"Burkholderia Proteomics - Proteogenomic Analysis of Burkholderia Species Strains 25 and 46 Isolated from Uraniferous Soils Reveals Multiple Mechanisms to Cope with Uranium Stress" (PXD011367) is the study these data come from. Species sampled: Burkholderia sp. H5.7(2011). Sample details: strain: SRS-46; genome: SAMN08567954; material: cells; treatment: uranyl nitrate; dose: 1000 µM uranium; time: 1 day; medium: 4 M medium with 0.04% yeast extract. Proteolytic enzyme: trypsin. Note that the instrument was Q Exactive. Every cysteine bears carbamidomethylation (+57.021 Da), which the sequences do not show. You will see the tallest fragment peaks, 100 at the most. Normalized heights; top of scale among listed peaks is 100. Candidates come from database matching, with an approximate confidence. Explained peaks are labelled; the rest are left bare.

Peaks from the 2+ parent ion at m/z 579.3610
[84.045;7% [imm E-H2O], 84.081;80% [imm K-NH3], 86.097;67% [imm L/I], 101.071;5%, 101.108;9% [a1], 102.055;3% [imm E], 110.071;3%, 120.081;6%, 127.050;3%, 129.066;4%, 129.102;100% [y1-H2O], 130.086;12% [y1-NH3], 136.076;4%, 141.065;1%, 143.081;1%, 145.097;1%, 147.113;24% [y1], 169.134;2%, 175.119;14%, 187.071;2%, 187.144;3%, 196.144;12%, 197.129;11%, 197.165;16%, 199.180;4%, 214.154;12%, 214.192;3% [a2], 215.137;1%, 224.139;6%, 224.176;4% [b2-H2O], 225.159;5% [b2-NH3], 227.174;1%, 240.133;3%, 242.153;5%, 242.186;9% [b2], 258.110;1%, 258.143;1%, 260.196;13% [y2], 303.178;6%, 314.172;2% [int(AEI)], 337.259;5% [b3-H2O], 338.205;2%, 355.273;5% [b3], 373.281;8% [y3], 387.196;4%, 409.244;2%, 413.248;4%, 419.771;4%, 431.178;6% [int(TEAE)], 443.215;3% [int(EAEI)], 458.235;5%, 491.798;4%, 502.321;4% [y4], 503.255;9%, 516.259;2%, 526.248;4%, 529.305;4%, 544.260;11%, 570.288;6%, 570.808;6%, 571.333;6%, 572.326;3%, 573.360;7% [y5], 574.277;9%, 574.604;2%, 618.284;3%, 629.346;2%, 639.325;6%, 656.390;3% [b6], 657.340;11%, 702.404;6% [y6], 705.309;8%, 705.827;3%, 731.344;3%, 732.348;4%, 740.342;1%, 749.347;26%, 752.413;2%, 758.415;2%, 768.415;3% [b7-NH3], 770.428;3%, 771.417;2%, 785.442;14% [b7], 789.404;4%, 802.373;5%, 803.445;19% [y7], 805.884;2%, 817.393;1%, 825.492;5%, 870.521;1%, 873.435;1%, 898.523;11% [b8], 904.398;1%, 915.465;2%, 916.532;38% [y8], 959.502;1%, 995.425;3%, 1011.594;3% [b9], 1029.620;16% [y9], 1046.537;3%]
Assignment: KLLTEAEILK
How sure: almost certain, 99%
PTMs: none; Chemical formula: C53H96N12O16; Calculated mass: 1156.7067 Da; Error: +0.6 ppm; Share of listed intensity explained: 60%; Backbone bonds with an ion: 9 of 9; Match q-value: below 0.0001; Residues the ladder does not order: none
Probable co-eluting peptide: QLIACLAPDR (2+), giving y1 = 175.119 | y3 = 387.196 | y4 = 458.235 | y6 = 731.344 | y8 = 915.465